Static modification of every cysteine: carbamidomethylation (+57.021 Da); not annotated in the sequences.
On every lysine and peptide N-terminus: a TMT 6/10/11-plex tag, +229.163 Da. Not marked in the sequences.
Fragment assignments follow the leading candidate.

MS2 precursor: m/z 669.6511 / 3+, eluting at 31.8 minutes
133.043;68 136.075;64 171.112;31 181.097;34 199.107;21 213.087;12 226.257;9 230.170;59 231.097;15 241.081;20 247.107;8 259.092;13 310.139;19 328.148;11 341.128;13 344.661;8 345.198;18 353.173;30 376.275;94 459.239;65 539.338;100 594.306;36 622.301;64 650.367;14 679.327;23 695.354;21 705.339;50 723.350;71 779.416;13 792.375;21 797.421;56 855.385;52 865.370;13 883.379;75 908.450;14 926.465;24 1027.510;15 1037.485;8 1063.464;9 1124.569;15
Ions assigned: y1 376.275 | y2 539.338 | y4 797.421 | y5 926.465 | y6 1027.510 | y7 1124.569 | b1 345.198 | b2 459.239 | b3 622.301 | b4 723.350 | b5 883.379 | y3-H2O 650.367 | y4-H2O 779.416 | y5-H2O 908.450 | b4-H2O 705.339 | b5-H2O 865.370 | b7-H2O 1063.464 | a3 594.306 | a4 695.354 | a5 855.385 | PT-CO internal 171.112 | PT-H2O internal 181.097 | PT internal 199.107 | TE-H2O internal 213.087 | TE internal 231.097 | EE-H2O internal 241.081 | EE internal 259.092 | PTE-H2O internal 310.139 | PTE internal 328.148 | immonium C(cam) 133.043 | immonium Y 136.075 | cleaved tag 230.170
Peptide: DNYTCPTEEEYK, probability 99%
Modified residues: only the fixed ones
Precursor error: -1.5 ppm
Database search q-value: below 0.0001
Protein match: Geranylgeranyl pyrophosphate synthase (GGPS1, O95749)
Protein's organism: Homo sapiens
Residues whose order the peaks leave open: none

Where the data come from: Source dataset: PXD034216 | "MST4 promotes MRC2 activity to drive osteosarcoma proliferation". The origin of the sample is Homo sapiens. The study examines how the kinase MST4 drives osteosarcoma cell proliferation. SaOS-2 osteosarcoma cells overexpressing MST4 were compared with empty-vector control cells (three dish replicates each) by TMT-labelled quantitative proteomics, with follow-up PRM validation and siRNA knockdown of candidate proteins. The sample: strain: SaOS-2; material: osteosarcoma cells; tmt mix: MST4 overexpression and empty vector control, three replicates each. Cleavage enzyme: trypsin. Acquisition details: instrument Orbitrap Fusion, fragmentation HCD.